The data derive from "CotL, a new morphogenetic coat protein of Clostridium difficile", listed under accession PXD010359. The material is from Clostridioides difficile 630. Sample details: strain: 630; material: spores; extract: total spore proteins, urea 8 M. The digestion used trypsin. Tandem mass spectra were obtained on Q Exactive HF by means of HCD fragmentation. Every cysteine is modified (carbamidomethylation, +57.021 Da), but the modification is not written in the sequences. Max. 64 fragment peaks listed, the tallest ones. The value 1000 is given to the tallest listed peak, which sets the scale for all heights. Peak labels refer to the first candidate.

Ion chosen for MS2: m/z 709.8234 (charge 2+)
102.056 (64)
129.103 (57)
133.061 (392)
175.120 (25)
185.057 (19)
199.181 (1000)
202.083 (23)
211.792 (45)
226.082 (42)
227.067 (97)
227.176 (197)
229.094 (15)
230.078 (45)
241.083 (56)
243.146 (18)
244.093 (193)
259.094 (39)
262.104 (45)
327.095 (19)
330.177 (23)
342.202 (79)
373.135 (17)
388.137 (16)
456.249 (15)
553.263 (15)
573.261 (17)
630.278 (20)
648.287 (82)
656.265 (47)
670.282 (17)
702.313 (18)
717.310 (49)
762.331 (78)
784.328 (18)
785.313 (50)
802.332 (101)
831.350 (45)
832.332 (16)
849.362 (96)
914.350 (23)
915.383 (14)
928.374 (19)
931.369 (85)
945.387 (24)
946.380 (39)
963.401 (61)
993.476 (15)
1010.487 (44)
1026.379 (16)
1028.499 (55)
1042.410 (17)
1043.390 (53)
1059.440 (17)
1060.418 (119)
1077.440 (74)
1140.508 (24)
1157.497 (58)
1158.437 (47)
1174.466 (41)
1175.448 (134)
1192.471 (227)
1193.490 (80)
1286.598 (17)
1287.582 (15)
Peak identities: 102.056 Imm-E | 133.061 y1 | 199.181 a2 | 202.083 internal NS | 227.176 b2 | 229.094 internal NN | 230.078 internal DN | 241.083 internal EE-H2O | 243.146 internal NK | 244.093 y2-H2O | 259.094 internal EE | 262.104 y2 | 330.177 internal SNK | 342.202 b3 | 373.135 y3-H2O | 388.137 internal EEE | 456.249 b4 | 553.263 b5-NH3 | 630.278 y5-H2O | 648.287 y5 | 762.331 y6 | 831.350 y7-H2O | 832.332 y7-NH3 | 849.362 y7 | 945.387 y8-H2O | 946.380 y8-NH3 | 963.401 y8 | 1010.487 b9-H2O | 1028.499 b9 | 1059.440 y9-H2O | 1060.418 y9-NH3 | 1077.440 y9 | 1140.508 b10-NH3 | 1174.466 y10-H2O | 1175.448 y10-NH3 | 1192.471 y10 | 1286.598 b11
Best match: LIDNNSNKEEEN
Confidence: secure
Molecular formula: C56H91N17O26
Monoisotopic mass: 1417.6321 Da
Mass error: +0.1 ppm
Bond coverage: 9 of 11
Source protein: Lysine--tRNA ligase (lysS, Q181F2)
Measured neutral mass: 1417.632 Da